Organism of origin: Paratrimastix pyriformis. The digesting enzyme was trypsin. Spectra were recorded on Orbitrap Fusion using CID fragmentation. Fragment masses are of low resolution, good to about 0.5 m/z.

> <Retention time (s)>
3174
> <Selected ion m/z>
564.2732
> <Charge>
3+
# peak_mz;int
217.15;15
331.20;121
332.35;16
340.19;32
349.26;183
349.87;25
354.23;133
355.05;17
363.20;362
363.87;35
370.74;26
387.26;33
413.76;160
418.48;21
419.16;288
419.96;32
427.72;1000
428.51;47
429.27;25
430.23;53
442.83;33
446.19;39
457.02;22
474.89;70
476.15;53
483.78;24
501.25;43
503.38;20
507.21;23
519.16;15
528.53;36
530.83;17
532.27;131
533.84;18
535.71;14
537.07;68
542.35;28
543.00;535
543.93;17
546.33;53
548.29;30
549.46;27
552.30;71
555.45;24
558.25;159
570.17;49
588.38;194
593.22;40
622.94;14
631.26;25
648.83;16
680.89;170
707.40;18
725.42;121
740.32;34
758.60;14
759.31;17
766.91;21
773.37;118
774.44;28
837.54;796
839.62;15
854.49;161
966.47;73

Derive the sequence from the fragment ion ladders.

A neutral mass of 1689.798 Da follows from the precursor at m/z 564.2732 with charge 3+.

Series: y; read from: C-terminus; start: water plus a proton (19.018):
y? 331.20: +312.18 = possibly R + R
y? 446.19: +114.99 = D
y? 593.22: +147.03 = possibly F, or M(+15.99)
y? 740.32: +147.10 = F
y? 837.54: +97.22 = P
y? 966.47: +128.93 = E
MH+ exceeds the last y ion by 724.34, corresponding to a gap that this step does not resolve

The b-ion series, read from the N-terminus, with a start of 1.007 (one proton):
b2 430.23: +429.22 = possibly A + E, or L/I + S, or T + V, after taking off the terminal +229.16 (order not shown)
b3 501.25: +71.02 = A
b4 588.38: +87.13 = S
b5 725.42: +137.04 = H
b6 854.49: +129.07 = E

Together the steps give <gap 429.22>ASHEPF<gap 147.03>D<gap 312.18>, with each open stretch written as its mass.

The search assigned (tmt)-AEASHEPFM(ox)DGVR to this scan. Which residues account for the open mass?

- (tmt)-AE: calculated 429.243, observed 429.22
- M(ox): calculated 147.035, observed 147.03
- GVR: calculated 312.191, observed 312.18
Whole peptide: calculated 1689.798 Da, measured 1689.798.

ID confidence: very strong
Labelled peaks: y3 331.20, b5-H2O^2 354.23, b5^2 363.20, y6^2 370.74, b6^2 427.72, b2 430.23, y4 446.19, y8^2 483.78, b3 501.25, y9^2 552.30, prec-H2O^3 558.25, b4 588.38, y5 593.22, y11^2 631.26, b10^2 680.89, b5 725.42, y6 740.32, y7 837.54, b6 854.49, y8 966.47